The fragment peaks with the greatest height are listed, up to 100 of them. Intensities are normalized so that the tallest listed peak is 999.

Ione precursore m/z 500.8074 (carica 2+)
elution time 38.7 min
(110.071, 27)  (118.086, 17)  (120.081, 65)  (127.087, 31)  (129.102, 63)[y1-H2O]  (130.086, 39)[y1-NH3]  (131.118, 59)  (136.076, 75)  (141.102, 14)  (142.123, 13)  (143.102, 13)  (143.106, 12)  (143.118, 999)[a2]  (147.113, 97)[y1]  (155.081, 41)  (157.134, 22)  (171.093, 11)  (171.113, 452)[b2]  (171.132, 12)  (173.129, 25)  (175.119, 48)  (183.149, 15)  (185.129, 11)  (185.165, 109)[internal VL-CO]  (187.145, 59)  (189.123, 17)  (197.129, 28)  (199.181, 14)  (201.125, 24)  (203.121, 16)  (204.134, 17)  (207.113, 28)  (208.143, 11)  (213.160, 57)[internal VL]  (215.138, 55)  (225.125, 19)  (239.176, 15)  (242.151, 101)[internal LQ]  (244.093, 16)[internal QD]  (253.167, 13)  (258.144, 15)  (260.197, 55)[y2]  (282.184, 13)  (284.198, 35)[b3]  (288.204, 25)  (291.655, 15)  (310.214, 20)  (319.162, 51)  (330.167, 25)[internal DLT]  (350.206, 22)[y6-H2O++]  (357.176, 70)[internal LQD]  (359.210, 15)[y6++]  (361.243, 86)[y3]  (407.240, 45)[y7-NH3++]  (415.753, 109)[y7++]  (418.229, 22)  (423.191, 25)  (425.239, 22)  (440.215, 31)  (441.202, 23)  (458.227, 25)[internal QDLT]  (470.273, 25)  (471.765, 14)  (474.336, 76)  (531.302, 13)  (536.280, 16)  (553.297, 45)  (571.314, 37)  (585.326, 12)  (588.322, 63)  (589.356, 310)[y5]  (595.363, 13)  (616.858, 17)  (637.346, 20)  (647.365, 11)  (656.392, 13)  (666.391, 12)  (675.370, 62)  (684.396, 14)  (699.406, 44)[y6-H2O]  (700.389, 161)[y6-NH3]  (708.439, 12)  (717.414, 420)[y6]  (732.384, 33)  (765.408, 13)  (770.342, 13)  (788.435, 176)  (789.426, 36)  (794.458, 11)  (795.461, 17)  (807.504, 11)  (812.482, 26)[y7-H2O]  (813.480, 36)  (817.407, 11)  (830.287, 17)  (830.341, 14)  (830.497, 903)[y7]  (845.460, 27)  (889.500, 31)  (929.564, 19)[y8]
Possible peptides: {"AVLQDLTLK": "secure"}
PTMs: none; Molecular formula: C45H81N11O14; Theoretical neutral mass: 999.5964 Da; Share of listed intensity explained: 68%; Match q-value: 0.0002; Residues whose order the peaks leave open: D5-L6
Probably mixed in: LTLSGLVDGK (2+, m/z 501.80): y2 204.13, b2 215.14, y3 319.16, y4 418.23, y7 675.37, y9 889.50

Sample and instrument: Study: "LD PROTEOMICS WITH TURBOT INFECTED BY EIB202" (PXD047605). Sample origin: Scophthalmus maximus. Conditions of this sample: material: liver lipid droplets; time: 48 hours post-injection; treatment: PBS injection (control). The protease here was trypsin. The instrument was Q Exactive HF, and the fragmentation method was HCD.